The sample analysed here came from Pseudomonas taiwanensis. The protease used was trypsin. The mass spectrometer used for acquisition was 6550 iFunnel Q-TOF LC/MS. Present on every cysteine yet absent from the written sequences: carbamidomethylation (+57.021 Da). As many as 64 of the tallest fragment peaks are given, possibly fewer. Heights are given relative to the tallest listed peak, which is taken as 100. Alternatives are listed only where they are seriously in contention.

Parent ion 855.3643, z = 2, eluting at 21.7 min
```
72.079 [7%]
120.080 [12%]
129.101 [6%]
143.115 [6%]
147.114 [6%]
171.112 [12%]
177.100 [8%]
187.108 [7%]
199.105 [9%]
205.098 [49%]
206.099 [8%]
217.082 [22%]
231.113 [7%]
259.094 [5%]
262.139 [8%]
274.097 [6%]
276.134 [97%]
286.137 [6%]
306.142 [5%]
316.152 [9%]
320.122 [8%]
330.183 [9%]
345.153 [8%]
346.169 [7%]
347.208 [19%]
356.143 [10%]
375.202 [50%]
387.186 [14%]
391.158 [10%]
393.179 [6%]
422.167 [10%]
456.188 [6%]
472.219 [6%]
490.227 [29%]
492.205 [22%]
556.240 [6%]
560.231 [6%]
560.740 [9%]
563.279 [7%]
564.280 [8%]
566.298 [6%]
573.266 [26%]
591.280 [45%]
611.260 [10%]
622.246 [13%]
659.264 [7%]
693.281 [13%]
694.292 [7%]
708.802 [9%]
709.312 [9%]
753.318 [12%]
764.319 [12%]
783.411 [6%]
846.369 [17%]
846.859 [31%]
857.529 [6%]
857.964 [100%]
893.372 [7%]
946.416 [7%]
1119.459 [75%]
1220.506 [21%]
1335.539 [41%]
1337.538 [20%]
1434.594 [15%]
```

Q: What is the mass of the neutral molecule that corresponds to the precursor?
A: 1708.714 Da, i.e. (m/z − 1.00728) × 2.

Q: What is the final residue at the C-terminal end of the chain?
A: Lysine, K.

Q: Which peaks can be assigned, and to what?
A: 147.114 -> y1, 262.139 -> y2, 422.167 -> y3, 622.246 -> y5, 693.281 -> y6, 764.319 -> y7, 893.372 -> y8, 1119.459 -> y10, 560.231 -> y10(2+), 1220.506 -> y11, 1335.539 -> y12, 1434.594 -> y13, 753.318 -> y14(2+), 205.098 -> b2, 276.134 -> b3, 375.202 -> b4, 490.227 -> b5, 591.280 -> b6, 946.416 -> b9, 129.101 -> y1-H2O, 659.264 -> y12-H2O(2+), 708.802 -> y13-H2O(2+), 472.219 -> b5-H2O, 573.266 -> b6-H2O, 177.100 -> a2, 347.208 -> a4, 563.279 -> a6, 846.369 -> parent-H2O(2+), 846.859 -> parent-NH3(2+), 171.112 -> internal AV, 199.105 -> internal TP, 217.082 -> internal DT, 286.137 -> internal AVD, 316.152 -> internal VDT, 356.143 -> internal PEE, 387.186 -> internal AVDT, 72.079 -> V immonium, 120.080 -> F immonium, 206.099 -> b2 isotope

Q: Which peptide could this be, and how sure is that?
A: {"GFAVDTPEEAAEACDK": "firm"}

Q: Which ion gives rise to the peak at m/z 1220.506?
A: m/z 1220.506 is assigned as y11, that is, the last 11 residues (TPEEAAEACDK), charge 1+.

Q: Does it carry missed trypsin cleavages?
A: Zero missed sites.

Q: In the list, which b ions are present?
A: b2, b3, b4, b5, b6 and b9.

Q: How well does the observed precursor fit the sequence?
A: Using the theoretical m/z of 855.3698, one obtains an error of -6.4 ppm.